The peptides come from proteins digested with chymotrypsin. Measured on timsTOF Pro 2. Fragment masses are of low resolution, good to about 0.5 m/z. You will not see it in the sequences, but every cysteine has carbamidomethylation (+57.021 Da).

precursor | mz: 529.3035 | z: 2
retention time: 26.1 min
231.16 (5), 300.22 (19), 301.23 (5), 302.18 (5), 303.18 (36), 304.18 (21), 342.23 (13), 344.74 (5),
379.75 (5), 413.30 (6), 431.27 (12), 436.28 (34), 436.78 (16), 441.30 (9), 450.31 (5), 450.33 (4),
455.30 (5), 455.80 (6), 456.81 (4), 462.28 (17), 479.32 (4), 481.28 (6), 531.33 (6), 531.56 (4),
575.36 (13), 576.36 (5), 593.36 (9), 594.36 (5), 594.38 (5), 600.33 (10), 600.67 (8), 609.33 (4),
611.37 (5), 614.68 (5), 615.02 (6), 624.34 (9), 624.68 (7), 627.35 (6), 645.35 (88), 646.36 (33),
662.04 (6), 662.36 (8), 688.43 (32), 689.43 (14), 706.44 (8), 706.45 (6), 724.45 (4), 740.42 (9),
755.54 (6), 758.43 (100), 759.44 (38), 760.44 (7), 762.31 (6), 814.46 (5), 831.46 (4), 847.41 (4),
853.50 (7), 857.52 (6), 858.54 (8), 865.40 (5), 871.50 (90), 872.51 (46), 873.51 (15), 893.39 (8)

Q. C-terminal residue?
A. That is phenylalanine (F).

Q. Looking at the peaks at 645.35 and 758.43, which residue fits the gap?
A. Gap: 113.08 | Match: leucine or isoleucine (L/I) | Residue mass: 113.08

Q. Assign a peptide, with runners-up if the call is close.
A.
* SVLLDVKHF	very high

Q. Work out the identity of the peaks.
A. 300.22 [b3]; 303.18 [y2]; 379.75 [y6 2+]; 413.30 [b4]; 431.27 [y3]; 436.28 [y7 2+]; 609.33 [b6-H2O]; 645.35 [y5]; 646.36 [y5 iso1]; 740.42 [y6-H2O]; 755.54 [b7]; 758.43 [y6]; 759.44 [y6 iso1]; 853.50 [y7-H2O]; 871.50 [y7]; 872.51 [y7 iso1]

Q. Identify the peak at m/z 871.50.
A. The annotation at m/z 871.50 is y7, which stands for the last 7 residues (LLDVKHF), charge 1+.

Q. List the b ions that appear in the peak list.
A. b3, b4 and b7.

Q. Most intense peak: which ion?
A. Peak m/z 758.43 -> y6: the last 6 residues (LDVKHF), charge 1+.